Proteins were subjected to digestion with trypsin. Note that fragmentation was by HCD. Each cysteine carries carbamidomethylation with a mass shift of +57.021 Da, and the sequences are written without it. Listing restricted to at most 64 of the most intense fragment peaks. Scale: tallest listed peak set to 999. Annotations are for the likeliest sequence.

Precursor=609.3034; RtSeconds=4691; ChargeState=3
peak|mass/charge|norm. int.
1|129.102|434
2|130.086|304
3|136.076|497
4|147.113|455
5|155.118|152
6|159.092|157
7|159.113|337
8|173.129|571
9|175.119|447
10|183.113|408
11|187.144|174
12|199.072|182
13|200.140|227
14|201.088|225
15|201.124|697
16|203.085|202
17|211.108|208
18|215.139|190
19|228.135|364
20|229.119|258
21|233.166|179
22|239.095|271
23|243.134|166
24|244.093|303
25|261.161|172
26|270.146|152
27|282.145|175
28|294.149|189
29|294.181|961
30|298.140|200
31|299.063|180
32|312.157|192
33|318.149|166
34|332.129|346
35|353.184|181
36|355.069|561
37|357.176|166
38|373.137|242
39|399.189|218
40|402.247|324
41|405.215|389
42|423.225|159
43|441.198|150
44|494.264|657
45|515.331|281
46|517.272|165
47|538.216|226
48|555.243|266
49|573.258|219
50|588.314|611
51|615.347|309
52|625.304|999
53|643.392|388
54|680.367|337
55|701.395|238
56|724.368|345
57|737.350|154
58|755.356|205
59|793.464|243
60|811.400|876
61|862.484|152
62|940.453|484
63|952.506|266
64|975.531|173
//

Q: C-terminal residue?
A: K (lysine).

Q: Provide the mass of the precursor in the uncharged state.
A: The value is 1824.888 Da, the product of (m/z − 1.00728) and 3.

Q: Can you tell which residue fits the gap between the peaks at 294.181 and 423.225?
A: The distance between the peaks is 129.044, which fits the residue mass of glutamate (E), 129.043.

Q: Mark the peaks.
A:
y1	147.113
y2	294.181
y3	423.225
y4	494.264
y5	625.304
y6	724.368
y7	811.400
y8	940.453
b2	228.135
b3	357.176
b5	573.258
y1-H2O	129.102
y1-NH3	130.086
y3-H2O	405.215
b2-NH3	211.108
b5-H2O	555.243
b7-H2O	755.356
a2	200.140
internal SVM	318.149
internal MAE	332.129
internal NEE	373.137

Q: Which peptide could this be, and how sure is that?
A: LNEESISLESVMAEFK, 99%

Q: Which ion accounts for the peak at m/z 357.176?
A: The peak at m/z 357.176 is b3: the first 3 residues (LNE), charge 1+.